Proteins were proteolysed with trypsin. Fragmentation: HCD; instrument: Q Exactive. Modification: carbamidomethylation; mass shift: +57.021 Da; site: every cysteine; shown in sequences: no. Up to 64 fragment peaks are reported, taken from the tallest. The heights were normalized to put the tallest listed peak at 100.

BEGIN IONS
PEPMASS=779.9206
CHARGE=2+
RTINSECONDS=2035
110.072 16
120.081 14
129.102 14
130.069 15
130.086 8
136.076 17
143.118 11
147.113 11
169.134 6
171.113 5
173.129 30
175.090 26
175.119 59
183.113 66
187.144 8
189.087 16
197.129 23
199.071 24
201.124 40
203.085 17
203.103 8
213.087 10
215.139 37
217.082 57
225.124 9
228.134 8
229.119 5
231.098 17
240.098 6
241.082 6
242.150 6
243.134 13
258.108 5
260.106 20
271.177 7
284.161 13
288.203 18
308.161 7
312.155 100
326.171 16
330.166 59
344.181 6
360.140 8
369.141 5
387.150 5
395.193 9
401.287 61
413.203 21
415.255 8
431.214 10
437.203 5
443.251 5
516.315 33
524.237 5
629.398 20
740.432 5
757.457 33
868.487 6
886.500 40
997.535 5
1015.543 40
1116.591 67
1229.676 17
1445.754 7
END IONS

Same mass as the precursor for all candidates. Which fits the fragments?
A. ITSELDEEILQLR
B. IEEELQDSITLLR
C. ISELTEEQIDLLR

Candidate C, ISELTEEQIDLLR. Count the b and y ions that match: 6 for A, 5 for B and 14 for C.

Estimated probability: 99%
Ions assigned: 312.155 b3-H2O, 1116.591 y9, 183.113 b2-H2O, 401.287 y3, 175.119 y1, 330.166 b3, 217.082 int SE, 886.500 y7, 1015.543 y8, 201.124 b2, 215.139 int LT, 516.315 y4, 757.457 y6, 173.129 a2, 199.071 int SE-H2O, 197.129 int LT-H2O, 629.398 y5, 288.203 y2, 1229.676 y10, 231.098 int TE, 189.087 int SE-CO, 326.171 int ELT-H2O, 243.134 int EL, 213.087 int TE-H2O, 431.214 int SELT, 225.124 int EL-H2O, 187.144 int LT-CO, 203.103 int TE-CO, 415.255 a4, 360.140 int TEE, 271.177 y2-NH3, 1445.754 y12, 868.487 y7-H2O, 344.181 int ELT, 240.098 int EQ-H2O, 242.150 int QI, 997.535 y8-H2O, 369.141 int EEQ-H2O, 443.251 b4, 387.150 int EEQ, 258.108 int EQ, 740.432 y6-NH3, 229.119 int ID